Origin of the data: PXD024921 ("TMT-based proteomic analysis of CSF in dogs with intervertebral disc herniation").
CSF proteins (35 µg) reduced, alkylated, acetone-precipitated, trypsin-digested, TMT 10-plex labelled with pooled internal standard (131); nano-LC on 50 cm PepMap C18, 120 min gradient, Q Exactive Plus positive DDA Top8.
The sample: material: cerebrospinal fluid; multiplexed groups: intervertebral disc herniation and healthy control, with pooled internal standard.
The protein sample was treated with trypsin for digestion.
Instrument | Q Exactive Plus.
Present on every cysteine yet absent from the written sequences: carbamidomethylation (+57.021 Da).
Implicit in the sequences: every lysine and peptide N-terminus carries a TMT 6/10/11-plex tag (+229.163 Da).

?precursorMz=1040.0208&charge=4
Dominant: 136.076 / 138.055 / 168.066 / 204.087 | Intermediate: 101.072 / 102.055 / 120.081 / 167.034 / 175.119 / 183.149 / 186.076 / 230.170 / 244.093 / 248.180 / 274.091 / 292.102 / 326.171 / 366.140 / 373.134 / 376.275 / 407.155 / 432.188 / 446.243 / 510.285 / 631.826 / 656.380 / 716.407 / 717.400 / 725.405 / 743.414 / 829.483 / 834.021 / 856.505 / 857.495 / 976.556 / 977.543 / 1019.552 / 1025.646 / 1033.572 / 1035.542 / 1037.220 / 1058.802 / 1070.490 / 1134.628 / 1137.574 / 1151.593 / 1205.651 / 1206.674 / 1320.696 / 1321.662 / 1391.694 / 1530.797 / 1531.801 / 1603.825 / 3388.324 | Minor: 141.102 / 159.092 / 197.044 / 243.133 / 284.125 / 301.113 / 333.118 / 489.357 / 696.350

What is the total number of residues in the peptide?
Number of residues: 35.

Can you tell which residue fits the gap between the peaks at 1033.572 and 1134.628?
Spacing 101.056 -> threonine (T), residue mass 101.048.

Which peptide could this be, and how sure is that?
ESPLSLYNEELVSMNVQGDYEPIDATGFININSLR
Probability correct: 0.99
Not ruled out: -

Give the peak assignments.
| m/z | ion |
|---|---|
| 101.072 | imm. Q |
| 102.055 | imm. E |
| 120.081 | imm. F |
| 136.076 | imm. Y |
| 175.119 | y(1) |
| 230.170 | cleaved tag |
| 301.113 | int(QGD) |
| 326.171 | int(PID) |
| 373.134 | int(NEE) |
| 407.155 | int(YNE) |
| 432.188 | int(VSMN) |
| 446.243 | b(2) |
| 656.380 | b(4) |
| 716.407 | y(6) |
| 717.400 | y(13)(2+) |
| 725.405 | b(5)-H2O |
| 743.414 | b(5) |
| 829.483 | y(7) |
| 856.505 | b(6) |
| 976.556 | y(8) |
| 1019.552 | b(7) |
| 1033.572 | y(9) |
| 1134.628 | y(10) |
| 1205.651 | y(11) |
| 1320.696 | y(12) |
| 1391.694 | b(10) |
| 1530.797 | y(14) |
| 1531.801 | y(14) M+1 |
| 1603.825 | b(12) |

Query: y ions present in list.
y1, y6, y7, y8, y9, y10, y11, y12, y13 and y14.

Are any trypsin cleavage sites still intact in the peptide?
Count: 0.

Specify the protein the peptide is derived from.
Argininosuccinate synthase (ASS1, A0A8C0RH83), residues 364 to 398.